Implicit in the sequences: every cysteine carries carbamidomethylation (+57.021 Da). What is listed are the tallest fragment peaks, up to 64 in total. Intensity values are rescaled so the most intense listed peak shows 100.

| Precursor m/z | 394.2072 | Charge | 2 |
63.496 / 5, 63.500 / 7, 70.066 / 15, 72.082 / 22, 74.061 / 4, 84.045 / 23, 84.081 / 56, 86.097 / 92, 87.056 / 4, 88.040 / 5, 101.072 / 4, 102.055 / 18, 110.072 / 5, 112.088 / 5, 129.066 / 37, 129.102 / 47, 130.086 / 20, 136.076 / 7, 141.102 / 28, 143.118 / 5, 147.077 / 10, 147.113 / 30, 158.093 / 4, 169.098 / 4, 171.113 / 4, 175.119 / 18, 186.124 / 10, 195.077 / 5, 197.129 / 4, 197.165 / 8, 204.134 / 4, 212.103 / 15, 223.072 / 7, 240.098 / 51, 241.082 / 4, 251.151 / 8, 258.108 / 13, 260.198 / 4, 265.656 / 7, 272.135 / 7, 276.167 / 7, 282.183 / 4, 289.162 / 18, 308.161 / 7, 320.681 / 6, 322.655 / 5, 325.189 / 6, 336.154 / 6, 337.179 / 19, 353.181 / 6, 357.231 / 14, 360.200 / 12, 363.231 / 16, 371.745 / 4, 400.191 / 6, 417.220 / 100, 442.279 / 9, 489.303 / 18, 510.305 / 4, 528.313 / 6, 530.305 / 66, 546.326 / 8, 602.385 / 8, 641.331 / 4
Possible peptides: {"EQLGANR": "secure, 99%"}
Mods: none
Calculated mass: 786.3984 Da
Precursor error: +1.8 ppm
Cleavages seen: 5 of 6
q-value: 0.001
Neutral mass: 786.400 Da
Order taken from the database: E1-Q2
Explained peaks:
84.05: Imm-E-H2O
86.10: Imm-L/I
87.06: Imm-N
101.07: Imm-Q
102.06: a1
112.09: Imm-R-NH3
129.07: internal GA
143.12: internal LG-CO
158.09: y1-NH3
171.11: internal LG
175.12: y1
240.10: b2-H2O
241.08: b2-NH3
258.11: b2
265.66: y5^2
272.14: y2-NH3
289.16: y2
353.18: b3-H2O
360.20: y3
400.19: y4-NH3
417.22: y4
530.31: y5
641.33: y6-NH3

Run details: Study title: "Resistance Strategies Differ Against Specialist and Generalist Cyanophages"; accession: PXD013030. Experimental condition: organism: Synechococcus; treatment: cyanophage infection. Peptides were generated by digestion with trypsin. Instrument and fragmentation method: Q Exactive, HCD.